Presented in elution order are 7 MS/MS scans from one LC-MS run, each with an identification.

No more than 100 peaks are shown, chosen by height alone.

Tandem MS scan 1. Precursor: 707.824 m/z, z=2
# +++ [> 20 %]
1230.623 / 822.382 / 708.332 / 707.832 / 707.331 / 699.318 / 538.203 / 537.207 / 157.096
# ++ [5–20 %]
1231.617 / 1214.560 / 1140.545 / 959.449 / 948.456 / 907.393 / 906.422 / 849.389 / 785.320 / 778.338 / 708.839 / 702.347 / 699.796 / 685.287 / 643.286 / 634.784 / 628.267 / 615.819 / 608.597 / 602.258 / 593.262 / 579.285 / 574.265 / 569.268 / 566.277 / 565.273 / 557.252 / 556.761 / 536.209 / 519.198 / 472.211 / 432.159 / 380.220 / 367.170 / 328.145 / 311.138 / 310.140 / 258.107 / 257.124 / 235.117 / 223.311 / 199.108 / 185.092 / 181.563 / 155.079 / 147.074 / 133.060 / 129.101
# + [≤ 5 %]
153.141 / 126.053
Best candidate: [Gln->pyro-Glu]-QSVSAHGQAGPHQQ
Conf.: strong
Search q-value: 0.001
Fragment annotation:
y(1): 147.074
y(5): 566.277
y(8): 822.382
y(9): 959.449
b(6): 593.262
b(8): 778.338
b(9): 849.389
b(10): 906.422
b(13)(2+): 634.784
y(2)-H2O: 257.124
y(2)-NH3: 258.107
a(6): 565.273
precursor-NH3(2+): 699.318

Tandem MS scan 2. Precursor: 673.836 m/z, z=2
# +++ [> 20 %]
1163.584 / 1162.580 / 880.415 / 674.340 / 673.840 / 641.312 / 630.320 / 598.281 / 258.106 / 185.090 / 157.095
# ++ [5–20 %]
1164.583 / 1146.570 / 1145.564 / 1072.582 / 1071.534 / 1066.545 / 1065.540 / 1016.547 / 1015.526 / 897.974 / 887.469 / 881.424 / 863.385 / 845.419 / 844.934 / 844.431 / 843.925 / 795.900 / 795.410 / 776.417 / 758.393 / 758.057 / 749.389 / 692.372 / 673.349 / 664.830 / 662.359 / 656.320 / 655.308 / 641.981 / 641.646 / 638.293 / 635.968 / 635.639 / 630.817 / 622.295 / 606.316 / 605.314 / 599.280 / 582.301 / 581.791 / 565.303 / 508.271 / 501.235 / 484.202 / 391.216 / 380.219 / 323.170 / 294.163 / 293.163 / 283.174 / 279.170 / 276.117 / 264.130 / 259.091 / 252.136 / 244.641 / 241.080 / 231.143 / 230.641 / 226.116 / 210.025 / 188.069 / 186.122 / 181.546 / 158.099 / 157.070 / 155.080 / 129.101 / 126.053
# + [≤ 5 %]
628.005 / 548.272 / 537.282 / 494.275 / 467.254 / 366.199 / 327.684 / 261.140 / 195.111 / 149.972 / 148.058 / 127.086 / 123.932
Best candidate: SPPGKPQGPPQQE
Conf.: very strong
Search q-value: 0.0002
Fragment annotation:
y(1): 148.058
y(2): 276.117
y(4): 501.235
y(5): 598.281
y(6): 655.308
y(8): 880.415
y(10): 1065.540
y(11): 1162.580
y(11)(2+): 581.791
y(12)(2+): 630.320
b(2): 185.090
b(5): 467.254
b(7): 692.372
b(8): 749.389
b(11): 1071.534
y(2)-H2O: 258.106
y(2)-NH3: 259.091
y(4)-NH3: 484.202
y(8)-NH3: 863.385
y(11)-NH3: 1145.564
b(3)-H2O: 264.130
b(8)-H2O(2+): 366.199
a(2): 157.095
precursor-H2O(2+): 664.830
precursor(2+): 673.840
internal PG-CO: 127.086
internal PG: 155.080
internal GK: 186.122
internal PP: 195.111
internal PQ: 226.116
internal PPG: 252.136
internal PGK: 283.174
internal PPQ: 323.170
internal PGKPQG: 565.303
a(2) 13C: 158.099
y(5) 13C: 599.280
y(12)(2+) 13C: 630.817
precursor(2+) 13C: 674.340
y(8) 13C: 881.424
y(10) 13C: 1066.545
y(11)-NH3 13C: 1146.570
y(11) 13C: 1163.584
y(11) 13C2: 1164.583

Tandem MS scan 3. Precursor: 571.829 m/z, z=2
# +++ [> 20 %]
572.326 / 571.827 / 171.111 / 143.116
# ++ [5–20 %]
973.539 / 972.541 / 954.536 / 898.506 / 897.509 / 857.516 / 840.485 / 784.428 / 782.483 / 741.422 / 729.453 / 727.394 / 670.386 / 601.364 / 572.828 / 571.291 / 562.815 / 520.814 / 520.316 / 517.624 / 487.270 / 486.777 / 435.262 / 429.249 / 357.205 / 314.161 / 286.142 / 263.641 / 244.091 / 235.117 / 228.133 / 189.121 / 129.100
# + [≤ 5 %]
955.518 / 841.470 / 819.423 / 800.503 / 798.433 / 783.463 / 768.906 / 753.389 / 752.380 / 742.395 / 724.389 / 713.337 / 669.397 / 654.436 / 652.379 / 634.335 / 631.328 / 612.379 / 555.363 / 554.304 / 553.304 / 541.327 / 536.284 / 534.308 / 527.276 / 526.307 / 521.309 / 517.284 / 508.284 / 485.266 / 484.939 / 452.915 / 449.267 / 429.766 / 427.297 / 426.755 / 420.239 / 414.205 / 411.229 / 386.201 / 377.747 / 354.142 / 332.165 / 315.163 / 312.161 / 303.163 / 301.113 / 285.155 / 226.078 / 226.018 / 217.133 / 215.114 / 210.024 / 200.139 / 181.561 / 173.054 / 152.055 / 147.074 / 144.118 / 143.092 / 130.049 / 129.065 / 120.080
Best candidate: GLDGAKKAVGGLG
Conf.: very strong
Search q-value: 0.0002
Fragment annotation:
y(2): 189.121
y(4): 303.163
y(7): 601.364
y(8): 729.453
y(9): 800.503
y(10): 857.516
y(11): 972.541
y(11)(2+): 486.777
b(2): 171.111
b(3): 286.142
b(5): 414.205
b(7): 670.386
b(8): 741.422
b(9): 840.485
b(10): 897.509
b(10)(2+): 449.267
b(11): 954.536
b(12)(2+): 534.308
y(3)-H2O: 228.133
y(4)-H2O: 285.155
y(9)-NH3: 783.463
y(11)-NH3: 955.518
b(7)-H2O: 652.379
b(8)-NH3: 724.389
a(2): 143.116
a(5): 386.201
precursor-H2O(2+): 562.815
precursor(2+): 571.827
internal GA: 129.065
internal DG: 173.054
internal AK: 200.139
internal DGA: 244.091
a(2) 13C: 144.118
precursor(2+) 13C: 572.326
precursor(2+) 13C2: 572.828
b(10) 13C: 898.506
y(11) 13C: 973.539

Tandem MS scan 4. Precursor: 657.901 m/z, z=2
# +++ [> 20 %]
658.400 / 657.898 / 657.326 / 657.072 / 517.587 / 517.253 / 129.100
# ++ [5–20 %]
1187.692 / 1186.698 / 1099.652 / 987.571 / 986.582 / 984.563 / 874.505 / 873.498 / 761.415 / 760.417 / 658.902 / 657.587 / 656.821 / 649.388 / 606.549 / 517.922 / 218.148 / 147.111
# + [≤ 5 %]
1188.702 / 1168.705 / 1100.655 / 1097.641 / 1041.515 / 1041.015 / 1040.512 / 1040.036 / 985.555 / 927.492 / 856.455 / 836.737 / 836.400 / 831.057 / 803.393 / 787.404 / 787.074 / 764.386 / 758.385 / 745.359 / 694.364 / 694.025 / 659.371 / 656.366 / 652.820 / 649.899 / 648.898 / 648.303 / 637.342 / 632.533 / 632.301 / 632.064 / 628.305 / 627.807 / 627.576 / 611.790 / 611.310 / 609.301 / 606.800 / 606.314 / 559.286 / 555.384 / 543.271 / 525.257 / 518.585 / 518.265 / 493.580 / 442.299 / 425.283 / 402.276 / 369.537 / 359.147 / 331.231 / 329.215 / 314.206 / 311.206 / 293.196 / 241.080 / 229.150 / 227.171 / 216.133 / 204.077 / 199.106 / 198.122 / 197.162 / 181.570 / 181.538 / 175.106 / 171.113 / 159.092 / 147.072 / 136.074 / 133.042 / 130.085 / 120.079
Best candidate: KSILLTEQALAK
Conf.: very strong
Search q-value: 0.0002
Fragment annotation:
y(1): 147.111
y(2): 218.148
y(3): 331.231
y(7): 760.417
y(8): 873.498
y(9): 986.582
y(10): 1099.652
y(11): 1186.698
b(2): 216.133
b(3): 329.215
b(4): 442.299
b(5): 555.384
b(9): 984.563
b(10): 1097.641
y(1)-H2O: 129.100
y(1)-NH3: 130.085
y(3)-NH3: 314.206
b(2)-H2O: 198.122
b(2)-NH3: 199.106
b(3)-H2O: 311.206
precursor-H2O(2+): 648.898
precursor-NH3(2+): 649.388
precursor(2+): 657.898
precursor(2+) 13C: 658.400
precursor(2+) 13C2: 658.902
y(7) 13C: 761.415
y(8) 13C: 874.505
y(10) 13C: 1100.655
y(11) 13C: 1187.692
y(11) 13C2: 1188.702

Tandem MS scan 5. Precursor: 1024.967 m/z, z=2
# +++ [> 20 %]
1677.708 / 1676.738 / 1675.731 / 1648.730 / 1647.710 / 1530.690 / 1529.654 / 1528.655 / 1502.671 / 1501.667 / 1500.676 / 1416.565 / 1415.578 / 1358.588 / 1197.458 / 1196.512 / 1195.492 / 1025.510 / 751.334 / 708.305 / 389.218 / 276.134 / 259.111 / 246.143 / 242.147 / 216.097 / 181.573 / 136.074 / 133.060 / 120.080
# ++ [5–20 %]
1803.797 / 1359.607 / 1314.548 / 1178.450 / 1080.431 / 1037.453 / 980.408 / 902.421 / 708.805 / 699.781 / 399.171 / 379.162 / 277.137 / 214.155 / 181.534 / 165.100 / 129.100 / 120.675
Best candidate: TNYNAGDRSTDYGIFQIN
Conf.: strong
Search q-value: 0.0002
Fragment annotation:
y(1): 133.060
y(2): 246.143
b(2): 216.097
b(3): 379.162
b(11): 1195.492
b(13): 1415.578
b(13)(2+): 708.305
b(14): 1528.655
b(15): 1675.731
b(16): 1803.797
b(11)-NH3: 1178.450
b(13)-NH3(2+): 699.781
a(14): 1500.676
internal QI-CO: 214.155
internal QI: 242.147
internal FQ: 276.134
internal IFQ: 389.218
imm. F: 120.080
imm. Y: 136.074
internal FQ 13C: 277.137
b(13)(2+) 13C: 708.805
a(14) 13C: 1501.667
a(14) 13C2: 1502.671
b(14) 13C: 1529.654
b(15) 13C: 1676.738

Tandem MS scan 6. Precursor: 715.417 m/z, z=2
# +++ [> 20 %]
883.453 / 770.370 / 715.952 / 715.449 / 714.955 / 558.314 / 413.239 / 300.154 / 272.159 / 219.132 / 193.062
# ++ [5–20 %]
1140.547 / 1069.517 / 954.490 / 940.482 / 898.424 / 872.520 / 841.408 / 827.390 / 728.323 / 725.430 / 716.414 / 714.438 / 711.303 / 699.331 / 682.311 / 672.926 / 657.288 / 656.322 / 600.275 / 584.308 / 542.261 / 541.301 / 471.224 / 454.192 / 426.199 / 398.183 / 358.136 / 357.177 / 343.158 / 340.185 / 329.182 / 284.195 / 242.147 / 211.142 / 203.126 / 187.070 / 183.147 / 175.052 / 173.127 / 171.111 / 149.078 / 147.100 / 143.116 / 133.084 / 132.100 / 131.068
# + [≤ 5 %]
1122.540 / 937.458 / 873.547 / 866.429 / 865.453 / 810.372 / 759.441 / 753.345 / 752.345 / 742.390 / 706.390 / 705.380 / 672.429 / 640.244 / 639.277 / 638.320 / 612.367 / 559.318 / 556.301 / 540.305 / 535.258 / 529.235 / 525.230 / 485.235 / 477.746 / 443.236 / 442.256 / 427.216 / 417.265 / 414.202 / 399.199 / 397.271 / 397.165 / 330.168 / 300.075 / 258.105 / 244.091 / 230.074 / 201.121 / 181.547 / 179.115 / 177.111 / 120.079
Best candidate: AVILSQLFPLESI
Conf.: strong
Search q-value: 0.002
Fragment annotation:
y(1): 132.100
y(2): 219.132
y(5): 558.314
y(6): 705.380
b(2): 171.111
b(3): 284.195
b(6): 612.367
b(8): 872.520
y(2)-H2O: 201.121
y(3)-H2O: 330.168
y(5)-H2O: 540.305
a(2): 143.116
imm. F: 120.079
y(5) 13C: 559.318
y(6) 13C: 706.390

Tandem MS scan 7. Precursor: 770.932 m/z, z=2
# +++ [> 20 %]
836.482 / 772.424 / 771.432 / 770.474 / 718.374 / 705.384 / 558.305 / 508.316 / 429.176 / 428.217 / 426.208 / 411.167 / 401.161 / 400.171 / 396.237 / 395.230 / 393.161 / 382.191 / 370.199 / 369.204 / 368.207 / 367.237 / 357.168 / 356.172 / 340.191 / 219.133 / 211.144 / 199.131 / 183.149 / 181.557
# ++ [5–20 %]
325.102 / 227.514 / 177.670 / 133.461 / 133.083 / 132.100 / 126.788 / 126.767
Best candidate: [Gln->pyro-Glu]-QAVILSQLFPLESI
Conf.: strong
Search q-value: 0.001
Fragment annotation:
y(1): 132.100
y(2): 219.133
y(5): 558.305
y(6): 705.384
b(4): 395.230
b(5): 508.316
b(8): 836.482
b(4) 13C: 396.237

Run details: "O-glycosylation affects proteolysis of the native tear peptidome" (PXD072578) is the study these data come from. The biological source of the sample is Homo sapiens. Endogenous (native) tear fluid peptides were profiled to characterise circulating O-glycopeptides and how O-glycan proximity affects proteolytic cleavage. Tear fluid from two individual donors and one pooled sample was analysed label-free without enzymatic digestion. The sample: material: tear fluid; extract: endogenous peptides (10 kDa filtrate). A protease was not used on the sample before the peptides were measured. Fragmentation was carried out by HCD, with Orbitrap Eclipse as the instrument.